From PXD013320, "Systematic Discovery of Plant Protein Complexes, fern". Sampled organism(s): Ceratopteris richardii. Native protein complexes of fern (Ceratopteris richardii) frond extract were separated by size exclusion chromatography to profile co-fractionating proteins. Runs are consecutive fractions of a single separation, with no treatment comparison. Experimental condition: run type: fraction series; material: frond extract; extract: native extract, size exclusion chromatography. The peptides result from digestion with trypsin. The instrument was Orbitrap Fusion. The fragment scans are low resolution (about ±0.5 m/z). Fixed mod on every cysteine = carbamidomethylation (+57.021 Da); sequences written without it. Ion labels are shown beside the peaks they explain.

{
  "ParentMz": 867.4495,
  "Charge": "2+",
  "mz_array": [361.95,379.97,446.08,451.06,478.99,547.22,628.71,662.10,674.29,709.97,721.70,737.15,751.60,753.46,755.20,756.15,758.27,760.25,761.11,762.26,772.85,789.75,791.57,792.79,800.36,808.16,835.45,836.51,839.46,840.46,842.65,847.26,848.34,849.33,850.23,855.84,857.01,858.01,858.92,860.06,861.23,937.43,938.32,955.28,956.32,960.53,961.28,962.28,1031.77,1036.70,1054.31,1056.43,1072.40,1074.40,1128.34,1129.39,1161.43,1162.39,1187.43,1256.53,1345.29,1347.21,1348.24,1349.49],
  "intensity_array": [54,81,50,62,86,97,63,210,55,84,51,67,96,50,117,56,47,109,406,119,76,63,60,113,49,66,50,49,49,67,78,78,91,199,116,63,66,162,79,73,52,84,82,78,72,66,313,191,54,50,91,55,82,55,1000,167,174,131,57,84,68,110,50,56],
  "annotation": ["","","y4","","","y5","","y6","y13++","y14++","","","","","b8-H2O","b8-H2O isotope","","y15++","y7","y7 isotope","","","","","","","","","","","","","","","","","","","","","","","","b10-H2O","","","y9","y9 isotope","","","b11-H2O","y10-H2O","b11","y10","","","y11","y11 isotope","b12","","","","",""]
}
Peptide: TLTAGESLTVVDTDVGR (prob. 0.99)
Mods: none | Chemical formula: C72H124N20O29 | Mass error: +0.1 ppm | Backbone bonds with an ion: 10 of 16 | Taxon: Ceratopteris richardii | Observed mass: 1732.884 Da | Order taken from the database: T1-L2, G5-E6, T9-V10, D14-R17